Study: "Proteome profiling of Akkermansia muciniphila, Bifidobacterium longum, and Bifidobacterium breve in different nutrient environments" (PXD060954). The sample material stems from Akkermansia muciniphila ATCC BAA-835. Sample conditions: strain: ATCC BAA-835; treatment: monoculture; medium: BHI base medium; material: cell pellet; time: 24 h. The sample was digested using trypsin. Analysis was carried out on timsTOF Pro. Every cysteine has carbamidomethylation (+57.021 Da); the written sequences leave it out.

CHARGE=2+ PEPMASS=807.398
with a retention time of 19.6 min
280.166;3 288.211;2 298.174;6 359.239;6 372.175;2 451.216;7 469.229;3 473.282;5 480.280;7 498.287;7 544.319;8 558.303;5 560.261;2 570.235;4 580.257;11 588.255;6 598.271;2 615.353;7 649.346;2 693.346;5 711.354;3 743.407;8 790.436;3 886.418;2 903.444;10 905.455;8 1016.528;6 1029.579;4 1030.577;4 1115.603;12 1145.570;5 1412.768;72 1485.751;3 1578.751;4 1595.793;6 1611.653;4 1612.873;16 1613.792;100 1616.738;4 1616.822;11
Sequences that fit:
* EPLEELCQAANAIR	99%
PTMs: only the fixed ones | Molecular formula: C67H112N20O24S | Theoretical neutral mass: 1612.7879 Da | Cleavages seen: 8 of 13 | Protein match: Biotin synthase (bioB, B2UNW0) | Organism: Akkermansia muciniphila | Neutral mass: 1612.781 Da | Stretches of unproven order: E1-E4, A12-R14
Ion assignments:
- 359.239: y3
- 372.175: int(LEE)
- 451.216: b4-H2O
- 469.229: b4
- 473.282: y4
- 544.319: y5
- 580.257: b5-H2O
- 598.271: b5
- 615.353: y6
- 693.346: b6-H2O
- 711.354: b6
- 743.407: y7
- 886.418: y8-NH3
- 903.444: y8
- 1016.528: y9
- 1145.570: y10
- 1613.792: precursor